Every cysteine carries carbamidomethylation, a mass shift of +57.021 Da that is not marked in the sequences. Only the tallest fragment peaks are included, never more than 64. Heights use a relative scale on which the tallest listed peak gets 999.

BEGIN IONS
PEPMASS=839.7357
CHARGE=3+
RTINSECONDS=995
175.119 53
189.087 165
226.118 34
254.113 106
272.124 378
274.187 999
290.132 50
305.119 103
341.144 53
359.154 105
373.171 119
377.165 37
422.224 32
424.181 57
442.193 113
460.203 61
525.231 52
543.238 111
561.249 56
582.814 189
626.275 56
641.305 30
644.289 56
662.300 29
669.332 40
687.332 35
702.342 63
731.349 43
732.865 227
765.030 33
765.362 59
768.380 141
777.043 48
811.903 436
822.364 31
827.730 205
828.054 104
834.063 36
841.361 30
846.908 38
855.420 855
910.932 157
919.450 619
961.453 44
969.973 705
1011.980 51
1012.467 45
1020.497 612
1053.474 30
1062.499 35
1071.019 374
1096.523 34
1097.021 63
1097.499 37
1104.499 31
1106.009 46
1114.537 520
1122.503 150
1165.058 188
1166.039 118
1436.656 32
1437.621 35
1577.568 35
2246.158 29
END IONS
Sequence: STTSTTTQSSAGQDLAHRPSNDVR 0.99
Mods: none; Mass error: +0.1 ppm; Intensity explained: 80%; Bonds covered: 15 of 23; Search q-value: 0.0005; Organism: Psylliodes chrysocephalus; Neutral mass: 2516.185 Da; Residues the ladder does not order: S1-T2, G12-D14, L15-H17, P19-D22
Annotated peaks: 175.119 is y1, 189.087 is b2, 272.124 is b3-H2O, 274.187 is y2, 290.132 is b3, 359.154 is b4-H2O, 377.165 is b4, 422.224 is y7²⁺, 460.203 is b5-H2O, 561.249 is b6-H2O, 582.814 is y10²⁺, 662.300 is b7-H2O, 669.332 is y6-H2O, 687.332 is y6, 732.865 is y13²⁺, 768.380 is y14²⁺, 777.043 is y22³⁺, 811.903 is y15²⁺, 834.063 is p-NH3³⁺, 846.908 is y16-NH3²⁺, 855.420 is y16²⁺, 910.932 is y17-NH3²⁺, 919.450 is y17²⁺, 961.453 is y18-NH3²⁺, 969.973 is y18²⁺, 1011.980 is y19-NH3²⁺, 1020.497 is y19²⁺, 1053.474 is b11, 1062.499 is y20-NH3²⁺, 1071.019 is y20²⁺, 1106.009 is y21-NH3²⁺, 1114.537 is y21²⁺, 1122.503 is b22²⁺, 1165.058 is y22²⁺

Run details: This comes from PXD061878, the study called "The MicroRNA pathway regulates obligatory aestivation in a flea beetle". The sample was taken from Psylliodes chrysocephalus. enzyme=trypsin. Instrument: Q Exactive (fragmentation by HCD).